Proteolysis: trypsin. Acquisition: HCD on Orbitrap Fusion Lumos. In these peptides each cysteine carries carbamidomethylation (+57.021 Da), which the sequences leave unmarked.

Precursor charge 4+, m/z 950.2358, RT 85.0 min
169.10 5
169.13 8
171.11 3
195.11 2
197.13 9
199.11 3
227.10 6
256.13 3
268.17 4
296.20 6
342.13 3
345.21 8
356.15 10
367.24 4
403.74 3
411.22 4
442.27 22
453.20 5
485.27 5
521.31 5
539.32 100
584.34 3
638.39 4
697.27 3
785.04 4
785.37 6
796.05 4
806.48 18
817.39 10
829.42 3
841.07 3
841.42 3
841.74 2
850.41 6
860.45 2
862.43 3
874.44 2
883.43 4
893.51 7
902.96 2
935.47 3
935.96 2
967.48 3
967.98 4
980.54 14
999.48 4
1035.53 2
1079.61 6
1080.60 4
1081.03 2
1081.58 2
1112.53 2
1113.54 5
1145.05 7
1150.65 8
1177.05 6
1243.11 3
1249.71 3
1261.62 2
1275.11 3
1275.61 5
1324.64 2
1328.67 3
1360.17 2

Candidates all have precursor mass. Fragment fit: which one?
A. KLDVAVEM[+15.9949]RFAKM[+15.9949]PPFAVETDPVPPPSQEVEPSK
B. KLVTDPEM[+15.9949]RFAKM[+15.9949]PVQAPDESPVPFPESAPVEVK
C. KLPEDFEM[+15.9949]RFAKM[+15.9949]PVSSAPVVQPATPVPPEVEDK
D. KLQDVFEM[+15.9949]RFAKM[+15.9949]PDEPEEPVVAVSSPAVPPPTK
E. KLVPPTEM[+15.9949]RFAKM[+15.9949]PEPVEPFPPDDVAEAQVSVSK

Answer: D

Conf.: very high
Assignments:
169.10,int PA
169.13,int PV-CO
171.11,int VA
195.11,int PP
197.13,int PV
199.11,int PT
227.10,int EP
256.13,int SPA
268.17,int PAV
296.20,int PVV
342.13,int PDE
345.21,y3
356.15,int EPE
367.24,int PVVA
403.74,y8^2
442.27,y4
453.20,int PEEP
485.27,b4
521.31,y5-H2O
539.32,y5
584.34,b5
638.39,y6
697.27,int PDEPEE
785.04,b19^3
785.37,b19^3+i
806.48,y8
817.39,b20^3
850.41,b21^3
860.45,b7
883.43,b22^3
893.51,y9
980.54,y10
999.48,b16^2
1079.61,y11
1112.53,b18^2
1150.65,y12
1177.05,b19^2
1249.71,y13
1275.11,b21^2
1275.61,b21^2+i
1324.64,b22^2
1360.17,b23^2